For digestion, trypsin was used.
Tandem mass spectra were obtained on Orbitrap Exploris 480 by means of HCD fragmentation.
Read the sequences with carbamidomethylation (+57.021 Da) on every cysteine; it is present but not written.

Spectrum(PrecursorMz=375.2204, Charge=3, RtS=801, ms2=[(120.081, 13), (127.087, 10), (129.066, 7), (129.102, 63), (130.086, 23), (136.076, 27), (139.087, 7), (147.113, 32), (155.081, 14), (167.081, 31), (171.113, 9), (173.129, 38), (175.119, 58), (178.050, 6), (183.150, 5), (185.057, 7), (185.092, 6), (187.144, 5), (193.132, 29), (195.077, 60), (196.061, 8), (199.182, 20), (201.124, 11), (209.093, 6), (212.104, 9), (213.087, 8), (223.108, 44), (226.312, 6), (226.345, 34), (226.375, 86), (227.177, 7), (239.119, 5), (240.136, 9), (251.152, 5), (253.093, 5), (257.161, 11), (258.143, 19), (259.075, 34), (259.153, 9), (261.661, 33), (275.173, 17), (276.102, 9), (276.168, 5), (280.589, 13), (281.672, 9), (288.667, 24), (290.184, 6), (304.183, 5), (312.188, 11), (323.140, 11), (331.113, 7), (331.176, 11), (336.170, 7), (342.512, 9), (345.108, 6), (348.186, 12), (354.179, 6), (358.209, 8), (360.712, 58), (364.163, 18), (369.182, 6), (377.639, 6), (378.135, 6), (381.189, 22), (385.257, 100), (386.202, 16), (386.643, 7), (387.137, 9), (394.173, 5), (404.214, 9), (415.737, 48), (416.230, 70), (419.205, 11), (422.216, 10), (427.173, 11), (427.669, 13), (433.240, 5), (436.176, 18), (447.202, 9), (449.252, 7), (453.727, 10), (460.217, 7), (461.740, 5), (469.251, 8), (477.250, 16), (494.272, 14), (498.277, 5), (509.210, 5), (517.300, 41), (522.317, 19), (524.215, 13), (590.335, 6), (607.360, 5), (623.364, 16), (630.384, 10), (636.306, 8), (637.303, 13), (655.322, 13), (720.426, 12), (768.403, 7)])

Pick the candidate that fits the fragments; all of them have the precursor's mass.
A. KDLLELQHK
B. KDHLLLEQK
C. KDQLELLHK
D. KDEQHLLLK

Answer B: KDHLLLEQK. b and y ions matched to peaks: 2 for A, 11 for B, 2 for C and 3 for D.

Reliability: 99%
Fragment ions:
129.10: y1-H2O+
517.30: y4+
147.11: y1+
130.09: y1-NH3+
381.19: b3+
258.14: y2-NH3+
364.16: b3-NH3+
275.17: y2+
386.20: y3-H2O+
477.25: b4-NH3+
494.27: b4+
257.16: y2-H2O+
630.38: y5+
259.15: y4++
404.21: y3+
590.34: b5-NH3+
607.36: b5+
498.28: y8++
304.18: b5++